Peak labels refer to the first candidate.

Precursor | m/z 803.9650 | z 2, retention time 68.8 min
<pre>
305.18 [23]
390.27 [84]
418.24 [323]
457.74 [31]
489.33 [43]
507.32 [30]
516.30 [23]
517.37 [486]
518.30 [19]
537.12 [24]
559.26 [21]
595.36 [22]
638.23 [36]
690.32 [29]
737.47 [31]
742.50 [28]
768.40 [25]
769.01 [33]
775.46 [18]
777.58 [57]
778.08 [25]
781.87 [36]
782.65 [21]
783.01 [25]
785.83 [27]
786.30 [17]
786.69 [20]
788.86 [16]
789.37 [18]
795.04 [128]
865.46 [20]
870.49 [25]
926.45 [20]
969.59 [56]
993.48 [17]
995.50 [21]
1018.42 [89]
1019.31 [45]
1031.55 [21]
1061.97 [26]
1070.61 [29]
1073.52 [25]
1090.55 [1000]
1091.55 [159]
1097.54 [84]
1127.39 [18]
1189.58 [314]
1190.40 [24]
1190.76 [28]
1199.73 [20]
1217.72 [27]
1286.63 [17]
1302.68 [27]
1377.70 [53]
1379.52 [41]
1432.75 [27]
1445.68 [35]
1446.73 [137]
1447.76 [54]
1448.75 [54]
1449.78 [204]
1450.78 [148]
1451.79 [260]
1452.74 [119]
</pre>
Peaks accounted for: 638.23 [y5], 737.47 [y6], 865.46 [y7], 993.48 [y8], 1090.55 [y9], 1189.58 [y10], 595.36 [y10²⁺], 418.24 [b1], 517.37 [b2], 742.50 [b4], 870.49 [b5], 969.59 [b6], 1070.61 [b7], 1217.72 [b8], 1432.75 [b10], 1073.52 [y9-NH3], 1199.73 [b8-H2O], 1286.63 [b9-H2O], 489.33 [a2], 390.27 [a1 or y3], 795.04 [precursor-H2O²⁺], 518.30 [b2 M+1], 1091.55 [y9 M+1], 1190.40 [y10 M+1]
Candidate: [+304.2071]-LVPQQVTFSQR (near certain)
Mods: a TMTpro tag on the N-terminus
Intensity explained: 60%
Bonds covered: 9 of 10
Source protein: Alkaline phosphatase (KY5_2288c, A0A291Q712)
Protein's organism: Streptomyces formicae
Stretches of unproven order: S9-Q10

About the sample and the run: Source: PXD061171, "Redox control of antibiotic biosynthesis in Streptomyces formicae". The sample originates from Streptomyces formicae. Sample conditions: material: whole-cell biomass; medium: SFM agar; time: 5 days growth. Proteins were cut into peptides with trypsin. Run on Orbitrap Eclipse, fragmented with CID. Fragment tolerance: 0.5 m/z.